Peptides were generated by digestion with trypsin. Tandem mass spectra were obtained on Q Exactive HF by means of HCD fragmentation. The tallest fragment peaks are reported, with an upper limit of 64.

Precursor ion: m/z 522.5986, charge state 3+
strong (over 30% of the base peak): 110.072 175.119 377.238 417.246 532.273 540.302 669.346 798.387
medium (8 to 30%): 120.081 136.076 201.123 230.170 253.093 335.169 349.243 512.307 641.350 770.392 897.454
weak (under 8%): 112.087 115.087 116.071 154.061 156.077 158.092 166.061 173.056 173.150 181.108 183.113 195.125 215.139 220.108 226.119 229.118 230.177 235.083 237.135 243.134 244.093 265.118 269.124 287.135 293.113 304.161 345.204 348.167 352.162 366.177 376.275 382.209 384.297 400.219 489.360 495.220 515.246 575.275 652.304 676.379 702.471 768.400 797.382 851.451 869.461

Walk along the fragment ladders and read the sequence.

Neutral precursor mass: 1564.774 Da, from m/z 522.5986 at charge 3+.

The y ladder begins at 19.018 (water plus a proton) and is read from the C-terminus:
y1 175.119: +156.101 = R
y2 304.161: +129.042 = E
y3 417.246: +113.085 = L/I
y4 532.273: +115.027 = D
y6 768.400: +236.127 = a mass that would fit H + V
Subtracting the last y ion from MH+: 797.38 = a gap of unknown composition

b series read N-terminus first; origin at a proton (1.007):
b1 377.238: +376.231 = F with the terminal +229.16
b2 540.302: +163.064 = Y
b3 669.346: +129.044 = E
b4 798.387: +129.041 = E
b5 897.454: +99.067 = V

Joining the ladders at b 897.454 and y 532.273: 137.06 = H

[+229.1629]-FYEEVHDLER, calculated mass 1564.772 Da, is the peptide that was matched. Note that the steps do not separate L from I.

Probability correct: 0.99
Matched peaks:
imm(H): 110.072
imm(R-NH3): 112.087
imm(F): 120.081
imm(Y): 136.076
y1-NH3+: 158.092
y1+: 175.119
int EV-CO: 201.123
int LE-CO: 215.139
int EV: 229.118
whole tag: 230.170
int VH: 237.135
int LE: 243.134
int HD: 253.093
int YE-CO: 265.118
y2-NH3+: 287.135
int YE: 293.113
y2+: 304.161
y5++: 335.169
int EVH-H2O: 348.167
a1+: 349.243
int VHD: 352.162
int EVH: 366.177
b1+: 377.238
y3-NH3+: 400.219
y3+: 417.246
int EEVH: 495.220
a2+: 512.307
y4-NH3+: 515.246
y4+: 532.273
b2+: 540.302
b7++: 575.275
a3+: 641.350
y5-NH3+: 652.304
b3+: 669.346
y6+: 768.400
a4+: 770.392
b4+: 798.387
a5+: 869.461
b5+: 897.454